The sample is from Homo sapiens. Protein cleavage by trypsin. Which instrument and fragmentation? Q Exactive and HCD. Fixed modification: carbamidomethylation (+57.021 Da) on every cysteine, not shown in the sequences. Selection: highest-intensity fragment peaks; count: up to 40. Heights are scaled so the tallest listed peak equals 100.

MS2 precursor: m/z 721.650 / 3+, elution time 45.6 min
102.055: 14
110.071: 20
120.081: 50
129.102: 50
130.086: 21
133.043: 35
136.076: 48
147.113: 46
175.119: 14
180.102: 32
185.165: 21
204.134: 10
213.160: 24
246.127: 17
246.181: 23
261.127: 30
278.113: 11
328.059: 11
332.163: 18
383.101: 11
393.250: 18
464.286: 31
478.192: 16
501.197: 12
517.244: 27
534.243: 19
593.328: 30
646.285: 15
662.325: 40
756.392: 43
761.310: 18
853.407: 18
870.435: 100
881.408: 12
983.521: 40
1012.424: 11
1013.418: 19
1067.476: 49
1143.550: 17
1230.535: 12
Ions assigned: y1 (147.11), y2 (246.18), y3 (393.25), y4 (464.29), y5 (593.33), y6 (756.39), y7 (870.44), y8 (983.52), y9 (1143.55), b2 (261.13), b3 (332.16), b5 (517.24), b6 (646.29), b7 (761.31), y1-H2O (129.10), y1-NH3 (130.09), y7-NH3 (853.41), int(NY) (278.11), int(NYEA) (478.19), imm. E (102.06), imm. F (120.08), imm. C(cam) (133.04), imm. Y (136.08)
Candidate: LM[+15.9949]AGQEDSN[+0.9840]GCINYEAFVK (strong, 90%)
Modifications: oxidation on M2 and deamidation on N9; Elemental formula: C91H139N23O34S2; Explained intensity: 68%; Cleavages seen: 14 of 18; Precursor neutral mass: 2161.928 Da